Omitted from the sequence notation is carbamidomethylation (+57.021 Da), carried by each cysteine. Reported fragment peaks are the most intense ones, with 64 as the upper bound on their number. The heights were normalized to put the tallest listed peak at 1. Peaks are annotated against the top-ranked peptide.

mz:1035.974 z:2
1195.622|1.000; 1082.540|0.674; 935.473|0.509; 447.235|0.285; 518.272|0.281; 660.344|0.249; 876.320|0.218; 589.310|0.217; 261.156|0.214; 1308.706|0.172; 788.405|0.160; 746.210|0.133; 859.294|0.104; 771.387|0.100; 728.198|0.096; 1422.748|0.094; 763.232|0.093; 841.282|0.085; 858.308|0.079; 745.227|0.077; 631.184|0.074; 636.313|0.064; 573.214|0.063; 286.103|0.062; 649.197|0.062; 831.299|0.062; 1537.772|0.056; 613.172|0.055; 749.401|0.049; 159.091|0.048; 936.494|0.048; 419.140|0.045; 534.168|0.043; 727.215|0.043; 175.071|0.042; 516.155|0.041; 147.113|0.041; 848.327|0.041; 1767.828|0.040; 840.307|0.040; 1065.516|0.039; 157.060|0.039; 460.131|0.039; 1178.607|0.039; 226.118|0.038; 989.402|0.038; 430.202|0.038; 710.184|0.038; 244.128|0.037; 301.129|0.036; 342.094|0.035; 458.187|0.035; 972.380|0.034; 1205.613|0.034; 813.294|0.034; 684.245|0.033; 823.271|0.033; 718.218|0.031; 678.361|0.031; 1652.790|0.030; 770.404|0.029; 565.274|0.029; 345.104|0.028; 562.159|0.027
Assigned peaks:
147.113,y1 +K
261.156,y2 +N
447.235,y3 +W
518.272,y4 +A
589.310,y5 +A
660.344,y6 +A
788.405,y7 +Q
935.473,y8 +F
1082.540,y9 +F
1195.622,y10 +L
1308.706,y11 +I
1422.748,y12 +N
1537.772,y13 +D
1652.790,y14 +D
1767.828,y15 +D
175.071,b2 +SS
419.140,b4 +ED
534.168,b5 +D
649.197,b6 +D
763.232,b7 +N
876.320,b8 +I
989.402,b9 +L
244.128,y2-NH3
430.202,y3-NH3
1065.516,y9-NH3
1178.607,y10-NH3
157.060,b2-H2O
286.103,b3-H2O
516.155,b5-H2O
631.184,b6-H2O
745.227,b7-H2O
746.210,b7-NH3
858.308,b8-H2O
859.294,b8-NH3
972.380,b9-NH3
848.327,a8
301.129,internal WN
345.104,internal DDN
458.187,internal DDNI
460.131,internal DDDN
159.091,Imm-W
Call: SSEDDDNILFFQAAAWNK (99%)
Formula: C92H131N23O32; Explained intensity: 84%; Cleavages seen: 16 of 17; From protein: uS12 prolyl 3,4-dihydroxylase (SMACR_00456, A0A8S8ZSL8); Organism: Sordaria macrospora

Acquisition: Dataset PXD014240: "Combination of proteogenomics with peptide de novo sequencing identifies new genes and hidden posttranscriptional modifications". Species sampled: Sordaria macrospora. The sample: strain: R19027 (wild type); genotype: wild type; genome: PRJNA391581; material: mycelium; time: 7 days; medium: BMM liquid medium; method: trypsin digestion, pH 8. Proteolysis: trypsin.